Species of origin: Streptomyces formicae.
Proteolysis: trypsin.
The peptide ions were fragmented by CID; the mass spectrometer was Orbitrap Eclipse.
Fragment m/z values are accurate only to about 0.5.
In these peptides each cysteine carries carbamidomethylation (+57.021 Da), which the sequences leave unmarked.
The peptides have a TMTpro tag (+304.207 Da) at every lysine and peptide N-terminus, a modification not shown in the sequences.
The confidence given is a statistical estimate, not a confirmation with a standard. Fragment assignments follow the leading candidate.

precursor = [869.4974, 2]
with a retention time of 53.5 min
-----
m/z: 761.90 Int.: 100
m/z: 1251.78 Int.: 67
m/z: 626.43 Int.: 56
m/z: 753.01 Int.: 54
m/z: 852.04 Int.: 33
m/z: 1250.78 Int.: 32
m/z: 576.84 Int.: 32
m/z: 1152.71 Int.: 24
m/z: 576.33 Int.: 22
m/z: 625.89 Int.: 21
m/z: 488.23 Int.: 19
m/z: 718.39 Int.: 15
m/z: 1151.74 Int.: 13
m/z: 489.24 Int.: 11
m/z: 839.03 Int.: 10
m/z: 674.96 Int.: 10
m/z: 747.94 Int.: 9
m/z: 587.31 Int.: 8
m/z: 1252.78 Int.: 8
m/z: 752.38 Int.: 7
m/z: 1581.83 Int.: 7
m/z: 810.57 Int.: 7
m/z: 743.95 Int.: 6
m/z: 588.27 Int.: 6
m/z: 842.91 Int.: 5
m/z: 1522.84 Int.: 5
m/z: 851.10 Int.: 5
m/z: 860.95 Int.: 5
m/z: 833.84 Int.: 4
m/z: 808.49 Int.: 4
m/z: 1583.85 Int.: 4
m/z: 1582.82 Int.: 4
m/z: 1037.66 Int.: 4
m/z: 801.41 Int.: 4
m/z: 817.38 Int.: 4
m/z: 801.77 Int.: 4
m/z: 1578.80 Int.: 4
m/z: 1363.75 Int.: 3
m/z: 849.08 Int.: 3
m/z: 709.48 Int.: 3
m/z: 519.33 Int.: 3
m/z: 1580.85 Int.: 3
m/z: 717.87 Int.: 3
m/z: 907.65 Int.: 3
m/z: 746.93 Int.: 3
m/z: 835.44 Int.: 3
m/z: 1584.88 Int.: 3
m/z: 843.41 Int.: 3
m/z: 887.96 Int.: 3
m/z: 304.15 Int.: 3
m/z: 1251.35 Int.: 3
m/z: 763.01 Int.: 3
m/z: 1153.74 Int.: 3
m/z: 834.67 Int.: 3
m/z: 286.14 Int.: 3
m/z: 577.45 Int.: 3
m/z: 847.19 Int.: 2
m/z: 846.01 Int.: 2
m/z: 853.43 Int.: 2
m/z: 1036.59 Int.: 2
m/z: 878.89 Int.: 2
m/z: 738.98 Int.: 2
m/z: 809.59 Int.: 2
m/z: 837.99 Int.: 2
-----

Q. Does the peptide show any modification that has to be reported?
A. No modifications to list.

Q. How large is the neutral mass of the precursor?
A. Using (m/z − 1.00728) × 2, the mass is 1736.980 Da.

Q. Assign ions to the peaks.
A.
304.15	y3 +SPT
488.23	y5 +PS
587.31	y6 +V
808.49	b2 +AK
907.65	b3 +V
1036.59	b4 +E
1151.74	b5 +D
576.84	b5^2
1250.78	b6 +V
625.89	b6^2
718.39	b8^2 +PS
761.90	b9^2 +S
286.14	y3-H2O
809.59	b2 13C

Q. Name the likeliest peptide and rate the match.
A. {"AKVEDVPSSPT": "99%"}

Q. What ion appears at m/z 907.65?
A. The peak at m/z 907.65 comes from b3, that is, the first 3 residues (AKV), charge 1+.

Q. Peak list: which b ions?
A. b2, b3, b4, b5, b6, b8 and b9.

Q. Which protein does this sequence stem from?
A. Putative two-component system response regulator (KY5_5036c, A0A291QEZ7), residues 202 to 212 (shared; other genes: 1).

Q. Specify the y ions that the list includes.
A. y3, y5 and y6.